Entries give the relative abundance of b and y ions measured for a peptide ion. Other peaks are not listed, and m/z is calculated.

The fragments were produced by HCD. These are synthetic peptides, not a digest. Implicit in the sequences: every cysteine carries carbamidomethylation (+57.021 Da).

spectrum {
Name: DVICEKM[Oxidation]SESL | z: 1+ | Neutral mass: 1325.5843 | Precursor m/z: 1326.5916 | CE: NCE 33
MZ, Relative intensity (%), assignment
215.103, 57, b(2)
219.134, 2, y(2)
328.187, 100, b(3)
488.217, 62, b(4)
582.244, 6, y(5)
617.260, 65, b(5)
710.339, 65, y(6)
745.355, 32, b(6)
839.382, 19, y(7)
892.390, 54, b(7)
979.422, 18, b(8)
999.412, 30, y(8)
1108.465, 22, b(9)
1112.496, 13, y(9)
1195.497, 6, b(10)
}

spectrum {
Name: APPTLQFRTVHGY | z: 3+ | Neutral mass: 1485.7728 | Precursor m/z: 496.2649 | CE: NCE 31
MZ, Relative intensity (%), assignment
169.097, 21, b(2)
182.081, 3, y(1)
239.103, 5, y(2)
376.162, 13, y(3)
560.799, 7, y(9)^2+
611.322, 11, y(10)^2+
659.849, 100, y(11)^2+
708.375, 7, y(12)^2+
732.379, 2, y(6)
879.447, 4, y(7)
1007.506, 4, y(8)
1120.590, 4, y(9)
1221.637, 3, y(10)
}

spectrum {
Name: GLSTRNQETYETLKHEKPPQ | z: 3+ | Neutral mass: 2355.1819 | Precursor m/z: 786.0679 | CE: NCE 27
MZ, Relative intensity (%), assignment
244.129, 29, y(2)
341.182, 100, y(3)
368.193, 14, y(6)^2+
469.277, 7, y(4)
539.306, 7, y(9)^2+
598.320, 7, y(5)
735.378, 29, y(6)
863.473, 14, y(7)
944.463, 21, b(16)^2+
1008.511, 79, b(17)^2+
1057.037, 14, b(18)^2+
1279.591, 7, b(11)
1493.723, 7, b(13)
1621.818, 7, b(14)
}

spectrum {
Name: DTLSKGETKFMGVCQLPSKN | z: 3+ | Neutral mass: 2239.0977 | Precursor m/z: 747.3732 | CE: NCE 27
MZ, Relative intensity (%), assignment
133.061, 50, y(1)
217.082, 25, b(2)
445.241, 100, y(4)
619.808, 25, b(11)^2+
846.414, 25, y(7)
848.413, 50, y(15)^2+
898.440, 75, b(16)^2+
955.977, 25, y(17)^2+
990.482, 50, b(18)^2+
1002.504, 25, y(9)
}

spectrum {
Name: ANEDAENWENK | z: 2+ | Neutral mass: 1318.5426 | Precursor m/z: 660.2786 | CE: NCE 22
MZ, Relative intensity (%), assignment
147.113, 19, y(1)
186.087, 90, b(2)
261.156, 53, y(2)
315.130, 45, b(3)
390.198, 38, y(3)
430.157, 34, b(4)
501.194, 24, b(5)
567.739, 27, y(9)^2+
576.278, 38, y(4)
624.760, 28, y(10)^2+
630.237, 22, b(6)
690.321, 69, y(5)
744.279, 13, b(7)
819.363, 74, y(6)
890.400, 71, y(7)
930.359, 11, b(8)
1005.427, 100, y(8)
1059.401, 12, b(9)
1134.470, 90, y(9)
1173.444, 6, b(10)
}

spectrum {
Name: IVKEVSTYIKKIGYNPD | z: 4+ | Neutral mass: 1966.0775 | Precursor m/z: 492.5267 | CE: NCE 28
MZ, Relative intensity (%), assignment
134.045, 8, y(1)
213.160, 12, b(2)
231.098, 100, y(2)
328.703, 2, b(6)^2+
379.226, 2, b(7)^2+
460.758, 4, b(8)^2+
470.297, 4, b(4)
517.300, 3, b(9)^2+
524.295, 2, y(9)^2+
541.655, 2, b(14)^3+
569.366, 4, b(5)
579.670, 18, b(15)^3+
585.649, 9, y(15)^3+
605.827, 3, y(10)^2+
612.021, 2, b(16)^3+
618.672, 13, y(16)^3+
645.395, 1, b(11)^2+
656.351, 5, y(11)^2+
699.867, 6, y(12)^2+
749.401, 1, y(13)^2+
757.445, 9, b(7)
806.404, 1, y(7)
811.979, 10, b(14)^2+
813.922, 5, y(14)^2+
920.509, 8, b(8)
}

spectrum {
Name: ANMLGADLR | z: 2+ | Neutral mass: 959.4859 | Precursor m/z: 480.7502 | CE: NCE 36
MZ, Relative intensity (%), assignment
175.119, 15, y(1)
186.087, 66, b(2)
288.203, 100, y(2)
317.128, 11, b(3)
403.230, 3, y(3)
474.267, 3, y(4)
531.289, 70, y(5)
644.373, 38, y(6)
775.413, 20, y(7)
889.456, 1, y(8)
}